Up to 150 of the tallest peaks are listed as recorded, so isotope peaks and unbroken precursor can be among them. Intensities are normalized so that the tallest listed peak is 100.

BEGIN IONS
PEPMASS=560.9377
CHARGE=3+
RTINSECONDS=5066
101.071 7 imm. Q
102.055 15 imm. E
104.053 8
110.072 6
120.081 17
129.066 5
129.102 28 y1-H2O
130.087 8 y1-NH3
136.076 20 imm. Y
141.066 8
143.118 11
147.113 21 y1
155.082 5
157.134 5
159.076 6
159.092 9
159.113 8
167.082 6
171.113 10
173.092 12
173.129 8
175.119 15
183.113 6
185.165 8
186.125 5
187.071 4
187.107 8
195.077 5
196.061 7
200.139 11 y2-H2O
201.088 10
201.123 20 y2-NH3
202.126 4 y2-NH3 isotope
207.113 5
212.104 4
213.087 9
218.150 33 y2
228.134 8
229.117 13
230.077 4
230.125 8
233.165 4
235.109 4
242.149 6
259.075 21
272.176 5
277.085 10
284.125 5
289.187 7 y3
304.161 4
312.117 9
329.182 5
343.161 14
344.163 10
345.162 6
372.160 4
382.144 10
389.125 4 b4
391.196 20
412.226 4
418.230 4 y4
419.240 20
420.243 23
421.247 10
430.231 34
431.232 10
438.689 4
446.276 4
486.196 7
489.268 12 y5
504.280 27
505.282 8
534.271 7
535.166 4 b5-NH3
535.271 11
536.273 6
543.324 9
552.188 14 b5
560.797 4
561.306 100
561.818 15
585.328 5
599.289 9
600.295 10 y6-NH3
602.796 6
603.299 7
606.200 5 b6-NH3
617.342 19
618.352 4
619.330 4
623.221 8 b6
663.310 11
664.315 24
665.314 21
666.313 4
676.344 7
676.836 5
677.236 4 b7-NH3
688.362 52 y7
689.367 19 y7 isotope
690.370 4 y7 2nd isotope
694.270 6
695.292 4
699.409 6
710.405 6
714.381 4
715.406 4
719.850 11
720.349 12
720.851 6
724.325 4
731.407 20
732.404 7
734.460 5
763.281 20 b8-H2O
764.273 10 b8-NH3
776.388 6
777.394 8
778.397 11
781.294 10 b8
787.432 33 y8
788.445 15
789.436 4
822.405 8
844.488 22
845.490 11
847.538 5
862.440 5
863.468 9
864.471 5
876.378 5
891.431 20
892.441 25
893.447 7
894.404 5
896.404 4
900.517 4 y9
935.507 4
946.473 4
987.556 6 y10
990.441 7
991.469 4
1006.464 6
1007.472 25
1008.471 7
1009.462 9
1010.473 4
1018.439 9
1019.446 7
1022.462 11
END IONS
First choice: C(+57.02)GGNYAASLVAQAEAAK [high]
Modified residues: carbamidomethylation on C1 | Formula: C70H113N21O25S | Calculated monoisotopic mass: 1679.7937 Da | Precursor error: -1.5 ppm | Share of listed intensity explained: 25% | Cleavages seen: 12 of 16 | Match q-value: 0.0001 | Neutral mass: 1679.791 Da
Probably co-isolated: LDNLEDPFR, 2+, precursor 559.78. Ions: y1 175.119, b2 229.117, b3 343.161, y3 419.240, y4 534.271, y5 663.310

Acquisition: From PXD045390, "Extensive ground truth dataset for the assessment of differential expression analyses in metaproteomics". Proteins were subjected to digestion with trypsin. Instrument: Orbitrap Exploris 480, HCD.